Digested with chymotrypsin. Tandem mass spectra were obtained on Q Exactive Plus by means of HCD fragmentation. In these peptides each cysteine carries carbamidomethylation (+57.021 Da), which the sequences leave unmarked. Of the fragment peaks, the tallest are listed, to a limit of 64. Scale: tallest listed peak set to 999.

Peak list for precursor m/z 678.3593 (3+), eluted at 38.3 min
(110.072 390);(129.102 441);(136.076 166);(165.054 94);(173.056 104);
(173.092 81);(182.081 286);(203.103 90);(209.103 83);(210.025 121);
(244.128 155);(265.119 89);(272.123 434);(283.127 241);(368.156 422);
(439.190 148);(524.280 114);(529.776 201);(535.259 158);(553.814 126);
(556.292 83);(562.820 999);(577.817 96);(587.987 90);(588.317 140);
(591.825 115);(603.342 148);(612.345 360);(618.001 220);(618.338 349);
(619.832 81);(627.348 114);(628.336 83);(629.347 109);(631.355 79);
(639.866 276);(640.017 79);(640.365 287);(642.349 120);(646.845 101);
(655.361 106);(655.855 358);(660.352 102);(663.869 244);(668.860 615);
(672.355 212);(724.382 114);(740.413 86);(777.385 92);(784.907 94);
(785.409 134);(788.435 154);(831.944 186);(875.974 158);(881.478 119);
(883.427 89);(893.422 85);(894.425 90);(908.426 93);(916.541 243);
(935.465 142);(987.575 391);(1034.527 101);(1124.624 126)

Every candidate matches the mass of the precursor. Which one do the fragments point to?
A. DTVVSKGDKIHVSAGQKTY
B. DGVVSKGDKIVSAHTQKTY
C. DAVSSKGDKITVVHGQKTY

Option B: DGVVSKGDKIVSAHTQKTY. Matched b and y ions: 4 for A, 12 for B and 3 for C.

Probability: 0.99
Interpreted peaks: immonium H = 110.072, immonium Y = 136.076, b2 = 173.056, y1 = 182.081, a3 = 244.128, y2-H2O = 265.119, b3 = 272.123, y2 = 283.127, y16+++ = 587.987, y16+++ isotope = 588.317, b13-H2O++ = 619.832, y11-H2O++ = 629.347, y18+++ = 640.017, p-H2O+++ = 672.355, y13++ = 724.382, y6 = 777.385, y14++ = 788.435, y15++ = 831.944, b17++ = 875.974, y16++ = 881.478, y8 = 935.465, y9 = 1034.527